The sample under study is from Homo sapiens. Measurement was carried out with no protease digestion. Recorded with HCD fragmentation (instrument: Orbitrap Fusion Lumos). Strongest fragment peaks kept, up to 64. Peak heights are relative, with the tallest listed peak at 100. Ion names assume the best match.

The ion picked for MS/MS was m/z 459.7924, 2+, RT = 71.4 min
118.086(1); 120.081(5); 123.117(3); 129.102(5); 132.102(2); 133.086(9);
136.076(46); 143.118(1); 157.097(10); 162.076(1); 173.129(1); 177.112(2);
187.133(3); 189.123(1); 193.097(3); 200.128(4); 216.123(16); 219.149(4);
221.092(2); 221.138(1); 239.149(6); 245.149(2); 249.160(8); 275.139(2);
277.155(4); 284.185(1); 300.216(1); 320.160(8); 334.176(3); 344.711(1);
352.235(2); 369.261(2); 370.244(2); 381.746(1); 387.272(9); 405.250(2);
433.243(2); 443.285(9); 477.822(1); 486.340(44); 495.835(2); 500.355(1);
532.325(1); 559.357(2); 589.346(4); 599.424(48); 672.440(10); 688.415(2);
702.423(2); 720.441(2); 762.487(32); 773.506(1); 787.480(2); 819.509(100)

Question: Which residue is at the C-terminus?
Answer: V, that is, valine.

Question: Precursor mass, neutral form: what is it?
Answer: M = (m/z − 1.00728) × 2 = 917.570 Da.

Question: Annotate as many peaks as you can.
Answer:
y1	118.086
y3	387.272
y4	486.340
y5	599.424
y5^2	300.216
y6	762.487
y6^2	381.746
y7	819.509
b2	157.097
b3	320.160
b4	433.243
b6	688.415
b6^2	344.711
y3-18	369.261
y3-17	370.244
a2	129.102
a4	405.250
internal GY-28	193.097
internal GY	221.092
internal YL-28	249.160
internal YL	277.155
internal GYL	334.176
internal YLVR	532.325
Y immonium	136.076

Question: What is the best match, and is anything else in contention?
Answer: VGYLVRLV
Probability correct: 99%
Other possibilities: none found

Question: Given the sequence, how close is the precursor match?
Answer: The calculated value is m/z 459.7922, and the resulting error is +0.4 ppm.

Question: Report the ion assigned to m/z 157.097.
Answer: The ion at m/z 157.097 is b2, corresponding to the first 2 residues (VG), charge 1+.

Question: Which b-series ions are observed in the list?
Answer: b2, b3, b4 and b6.